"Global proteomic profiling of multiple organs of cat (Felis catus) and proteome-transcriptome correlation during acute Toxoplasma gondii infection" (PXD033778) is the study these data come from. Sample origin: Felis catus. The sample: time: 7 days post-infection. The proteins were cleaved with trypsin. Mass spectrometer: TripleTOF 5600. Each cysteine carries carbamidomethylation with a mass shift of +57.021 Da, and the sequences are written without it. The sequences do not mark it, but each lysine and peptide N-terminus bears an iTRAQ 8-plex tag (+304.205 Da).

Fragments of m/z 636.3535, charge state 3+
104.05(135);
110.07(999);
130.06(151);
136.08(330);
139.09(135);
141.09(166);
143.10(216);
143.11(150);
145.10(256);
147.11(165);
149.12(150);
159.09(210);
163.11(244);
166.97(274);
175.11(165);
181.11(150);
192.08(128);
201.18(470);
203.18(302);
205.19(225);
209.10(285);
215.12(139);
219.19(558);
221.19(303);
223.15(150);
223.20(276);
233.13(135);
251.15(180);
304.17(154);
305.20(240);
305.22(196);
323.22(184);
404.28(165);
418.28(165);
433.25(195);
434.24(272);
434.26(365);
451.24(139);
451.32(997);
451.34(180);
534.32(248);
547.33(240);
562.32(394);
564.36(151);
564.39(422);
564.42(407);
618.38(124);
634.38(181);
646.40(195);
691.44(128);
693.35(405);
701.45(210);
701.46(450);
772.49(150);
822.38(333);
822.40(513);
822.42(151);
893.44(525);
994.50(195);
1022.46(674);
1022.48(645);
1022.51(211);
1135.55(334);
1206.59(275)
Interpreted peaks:
y1	451.32
y3	701.46
y4	772.49
b1	434.26
b2	562.32
b3	693.35
b4	822.40
b5	893.44
b6	1022.48
b7	1135.55
b8	1206.59
a2	534.32
imm(M)	104.05
imm(H)	110.07
Leading candidate: EQMEAEIAHLK
Match confidence: 99%
Mods: only the fixed ones; Formula: C69[13C]14H139N21[15N]2O25S; Error: -3.0 ppm; From protein: Ribosome receptor lysine/proline rich domain-containing protein (KTN1, A0ABI7YP03); Residues whose order the peaks leave open: H9-L10